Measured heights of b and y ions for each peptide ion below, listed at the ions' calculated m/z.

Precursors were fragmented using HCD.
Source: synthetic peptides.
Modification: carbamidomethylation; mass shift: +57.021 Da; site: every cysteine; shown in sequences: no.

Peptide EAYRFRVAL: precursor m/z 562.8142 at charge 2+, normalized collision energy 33
132.10 30 y1
201.09 16 b2
203.14 33 y2
302.21 2 y3
364.15 1 b3
381.24 5 y6++
412.21 54 b6++
458.31 14 y4
461.75 15 b7++
462.77 9 y7++
497.27 57 b8++
498.29 100 y8++
520.25 11 b4
605.38 48 y5
667.32 2 b5

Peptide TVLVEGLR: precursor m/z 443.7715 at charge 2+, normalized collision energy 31
175.12 7 y1
201.12 44 b2
287.17 1 y5++
288.20 1 y2
314.21 9 b3
343.71 3 y6++
345.22 12 y3
393.25 1 y7++
413.28 1 b4
474.27 30 y4
573.34 38 y5
686.42 100 y6
785.49 2 y7

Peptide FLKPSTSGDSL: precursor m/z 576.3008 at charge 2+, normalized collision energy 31
132.10 64 y1
219.13 100 y2
261.16 35 b2
334.16 3 y3
389.25 9 b3
467.24 16 b9++
478.21 6 y5
486.31 3 b4
510.75 8 b10++
573.34 6 b5
579.26 5 y6
666.29 3 y7
674.39 9 b6
761.42 11 b7
763.35 55 y8
818.44 14 b8
891.44 95 y9
933.47 63 b9
1004.53 12 y10
1020.50 30 b10

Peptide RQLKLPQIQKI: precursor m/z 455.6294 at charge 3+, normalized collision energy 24
132.10 26 y1
260.20 16 y2
263.68 5 b4++
285.17 3 b2
320.22 57 b5++
363.73 100 y6++
368.75 12 b6++
388.26 7 y3
398.25 12 b3
420.27 14 y7++
432.77 20 b7++
489.32 38 b8++
501.34 12 y4
526.35 36 b4
553.35 50 b9++
617.39 89 b10++
629.40 9 y5
639.43 62 b5
726.45 57 y6
839.53 4 y7
977.63 5 b8

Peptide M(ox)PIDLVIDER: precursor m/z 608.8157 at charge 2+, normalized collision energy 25
175.12 10 y1
245.10 33 b2
304.16 100 y2
358.18 46 b3
419.19 23 y3
473.21 14 b4
486.77 4 y8++
532.27 61 y4
535.30 26 y9++
586.29 17 b5
631.34 60 y5
685.36 18 b6
744.43 33 y6
798.44 5 b7
859.45 92 y7
913.47 28 b8
972.54 41 y8
1042.51 3 b9
1069.59 24 y9

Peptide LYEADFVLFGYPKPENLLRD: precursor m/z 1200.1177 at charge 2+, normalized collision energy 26
277.15 5 b2
290.15 7 y2
403.23 5 y3
406.20 5 b3
477.23 3 b4
516.31 3 y4
592.26 11 b5
630.36 12 y5
651.35 1 y11++
724.88 4 y12++
739.33 17 b6
781.42 10 y13++
830.96 7 y14++
838.40 31 b7
856.45 51 y7
904.49 39 y15++
951.48 19 b8
962.00 9 y16++
984.55 4 y8
997.52 17 y17++
1062.04 11 y18++
1081.60 100 y9
1098.55 13 b9
1133.60 17 b19++
1143.58 13 y19++
1155.57 12 b10
1244.66 22 y10
1301.68 67 y11
1318.64 13 b11
1448.75 48 y12
1543.78 2 b13
1561.84 39 y13
1660.91 10 y14
1769.88 3 b15
1807.97 2 y15
1883.92 1 b16
1923.00 2 y16

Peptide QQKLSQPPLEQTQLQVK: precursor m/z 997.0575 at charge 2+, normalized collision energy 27
147.11 2 y1
374.24 7 y3
487.32 3 y4
498.30 10 b4
585.34 4 b5
713.39 21 b6
810.44 3 b14++
810.45 3 b7
844.49 4 y7
869.00 14 y15++
874.47 3 b15++
1183.67 9 y10
1280.72 100 y11
1408.78 3 y12
1495.81 20 y13
1608.90 9 y14

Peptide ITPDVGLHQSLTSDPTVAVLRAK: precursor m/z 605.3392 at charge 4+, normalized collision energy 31
147.11 14 y1
215.14 77 b2
244.17 4 y4++
293.71 5 y5++
329.22 17 y6++
374.25 8 y3
378.76 16 y7++
477.81 81 y9++
487.34 26 y4
524.77 7 b10++
535.32 7 y10++
574.99 7 y16+++
586.40 43 y5
629.36 15 y12++
657.44 100 y6
664.71 17 y19+++
703.06 15 y20+++
729.42 97 y14++
735.41 99 y21+++
756.51 27 y7
769.09 11 y22+++
793.45 11 y15++
857.56 12 y8
954.61 28 y9
1156.67 6 y11

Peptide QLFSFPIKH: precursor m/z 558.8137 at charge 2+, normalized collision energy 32
156.08 100 y1
242.15 6 b2
284.17 7 y2
364.71 3 y6++
389.22 2 b3
438.24 3 y7++
494.31 19 y4
641.38 5 y5
728.41 8 y6
875.48 17 y7
961.55 2 b8
988.56 2 y8

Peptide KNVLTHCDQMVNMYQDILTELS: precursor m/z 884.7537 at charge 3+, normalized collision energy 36
106.05 16 y1
110.07 21 imm. H
219.13 53 y2
342.21 9 b3
449.22 4 y4
455.30 14 b4
484.73 6 b8++
548.76 30 b9++
556.35 9 b5
562.31 5 y5
614.28 38 b10++
663.82 40 b11++
693.40 14 b6
720.84 99 b12++
786.36 100 b13++
853.43 4 b7
867.89 41 b14++
931.92 16 b15++
968.46 18 b8
989.43 97 b16++
1045.98 21 b17++
1096.52 11 b9
1102.52 4 b18++
1227.56 9 b10
1326.62 9 y11
1326.63 9 b11
1440.67 5 b12

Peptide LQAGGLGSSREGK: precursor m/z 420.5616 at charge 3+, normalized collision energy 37
147.11 7 y1
204.13 9 y2
242.15 15 b2
332.17 3 y6++
333.18 3 y3
360.69 16 y7++
417.23 8 y8++
445.74 5 y9++
474.25 11 y10++
509.77 3 y11++
576.31 13 y5
663.34 19 y6
720.36 100 y7
833.45 6 y8
890.47 8 y9
947.49 10 y10
1018.53 2 y11